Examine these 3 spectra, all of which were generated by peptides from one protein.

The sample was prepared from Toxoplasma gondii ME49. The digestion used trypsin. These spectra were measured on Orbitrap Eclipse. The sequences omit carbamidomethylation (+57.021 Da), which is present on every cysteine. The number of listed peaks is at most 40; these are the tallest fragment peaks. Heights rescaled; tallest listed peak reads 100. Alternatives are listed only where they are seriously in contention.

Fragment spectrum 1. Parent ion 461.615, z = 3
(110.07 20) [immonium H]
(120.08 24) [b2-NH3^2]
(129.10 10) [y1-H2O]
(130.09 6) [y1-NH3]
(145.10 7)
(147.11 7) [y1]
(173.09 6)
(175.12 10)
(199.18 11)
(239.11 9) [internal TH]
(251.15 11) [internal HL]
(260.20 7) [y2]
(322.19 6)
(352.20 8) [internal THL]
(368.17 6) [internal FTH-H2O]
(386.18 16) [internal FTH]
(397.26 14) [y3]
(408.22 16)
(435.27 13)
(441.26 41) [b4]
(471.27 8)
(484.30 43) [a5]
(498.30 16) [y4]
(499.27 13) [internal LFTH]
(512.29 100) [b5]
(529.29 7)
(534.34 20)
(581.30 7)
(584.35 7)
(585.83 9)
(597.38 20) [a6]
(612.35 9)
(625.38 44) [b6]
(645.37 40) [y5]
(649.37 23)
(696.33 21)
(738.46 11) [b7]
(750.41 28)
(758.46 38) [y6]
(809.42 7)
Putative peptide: RVANALLFTHLK
Confidence: 99%

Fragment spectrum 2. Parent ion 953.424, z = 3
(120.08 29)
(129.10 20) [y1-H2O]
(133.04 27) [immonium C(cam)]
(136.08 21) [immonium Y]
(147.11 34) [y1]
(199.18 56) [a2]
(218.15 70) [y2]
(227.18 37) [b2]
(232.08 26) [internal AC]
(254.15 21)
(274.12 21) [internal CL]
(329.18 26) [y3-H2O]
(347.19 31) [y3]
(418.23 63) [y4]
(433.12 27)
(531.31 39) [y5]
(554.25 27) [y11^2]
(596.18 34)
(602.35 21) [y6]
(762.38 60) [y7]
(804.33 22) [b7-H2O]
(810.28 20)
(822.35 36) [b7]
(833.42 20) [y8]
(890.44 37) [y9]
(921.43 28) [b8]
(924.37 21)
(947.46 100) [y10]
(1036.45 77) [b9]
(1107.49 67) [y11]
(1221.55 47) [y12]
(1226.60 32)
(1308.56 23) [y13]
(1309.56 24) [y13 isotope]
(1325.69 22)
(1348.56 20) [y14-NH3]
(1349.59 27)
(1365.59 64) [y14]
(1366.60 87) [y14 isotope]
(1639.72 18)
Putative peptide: LLSDDDYVDIACLGSNCGGACALAEAK
Confidence: 99%

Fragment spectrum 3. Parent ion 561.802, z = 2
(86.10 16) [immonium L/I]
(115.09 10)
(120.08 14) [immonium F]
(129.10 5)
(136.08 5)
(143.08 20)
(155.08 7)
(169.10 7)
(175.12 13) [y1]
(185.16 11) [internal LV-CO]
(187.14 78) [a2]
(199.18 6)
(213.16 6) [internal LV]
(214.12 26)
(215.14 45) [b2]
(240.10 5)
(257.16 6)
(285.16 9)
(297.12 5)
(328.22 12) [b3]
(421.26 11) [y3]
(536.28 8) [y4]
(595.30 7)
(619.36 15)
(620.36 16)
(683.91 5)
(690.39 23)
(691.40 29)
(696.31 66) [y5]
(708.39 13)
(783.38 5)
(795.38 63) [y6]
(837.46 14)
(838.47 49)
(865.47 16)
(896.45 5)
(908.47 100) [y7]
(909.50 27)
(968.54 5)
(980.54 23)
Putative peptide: TLLVCDVFR
Confidence: 99%
Likely interfering peptide: AAAAFASMLLR (2+, m/z 561.31): b2 at 143.08 | b3 at 214.12 | b4 at 285.16 | y5 at 619.36 | y6 at 690.39 | y7 at 837.46

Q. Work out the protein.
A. Strictosidine synthase subfamily protein (TGME49_289580, S8F003).

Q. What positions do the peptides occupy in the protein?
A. LLSDDDYVDIACLGSNCGGACALAEAK (93-119), TLLVCDVFR (153-161), RVANALLFTHLK (344-355).

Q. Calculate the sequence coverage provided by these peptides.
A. Coverage by residue: 48 of 456 (11%).